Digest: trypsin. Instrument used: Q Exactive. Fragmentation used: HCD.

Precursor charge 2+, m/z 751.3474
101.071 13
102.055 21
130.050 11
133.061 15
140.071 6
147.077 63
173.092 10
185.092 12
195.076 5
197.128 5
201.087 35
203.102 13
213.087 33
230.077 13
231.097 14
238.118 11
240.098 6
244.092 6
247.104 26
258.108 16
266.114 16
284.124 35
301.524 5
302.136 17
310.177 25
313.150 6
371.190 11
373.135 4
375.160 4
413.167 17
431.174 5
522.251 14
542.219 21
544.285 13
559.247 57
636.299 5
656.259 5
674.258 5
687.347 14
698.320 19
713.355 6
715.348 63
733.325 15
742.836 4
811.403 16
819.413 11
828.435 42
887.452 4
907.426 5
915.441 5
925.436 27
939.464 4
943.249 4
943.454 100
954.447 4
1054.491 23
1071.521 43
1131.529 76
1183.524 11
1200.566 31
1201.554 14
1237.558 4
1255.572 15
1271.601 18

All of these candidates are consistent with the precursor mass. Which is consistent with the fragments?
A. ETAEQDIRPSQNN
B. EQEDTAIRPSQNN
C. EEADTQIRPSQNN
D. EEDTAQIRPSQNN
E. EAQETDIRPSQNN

Option: A; peptide: ETAEQDIRPSQNN. Compare the matched b and y ions: 16 for A, 10 for B, 9 for C, 9 for D and 10 for E.

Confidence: very high
Peak identities: y(1) 133.06 | y(2) 247.10 | y(3) 375.16 | y(6) 715.35 | y(7) 828.44 | y(9) 1071.52 | y(10) 1200.57 | y(11) 1271.60 | y(11)++ 636.30 | b(2) 231.10 | b(3) 302.14 | b(4) 431.17 | b(5) 559.25 | b(6) 674.26 | b(8) 943.45 | b(11) 1255.57 | y(2)-NH3 230.08 | y(6)-NH3 698.32 | y(7)-NH3 811.40 | y(9)-NH3 1054.49 | y(10)-NH3 1183.52 | b(2)-H2O 213.09 | b(3)-H2O 284.12 | b(4)-H2O 413.17 | b(5)-NH3 542.22 | b(6)-H2O 656.26 | b(8)-H2O 925.44 | b(11)-H2O 1237.56 | a(1) 102.06 | a(2) 203.10 | prec-NH3++ 742.84 | int(TA) 173.09 | int(PS) 185.09 | int(AE) 201.09 | int(EQ-H2O) 240.10 | int(QD) 244.09 | int(EQ) 258.11 | int(PSQ) 313.15 | int(EQD) 373.14 | imm. Q 101.07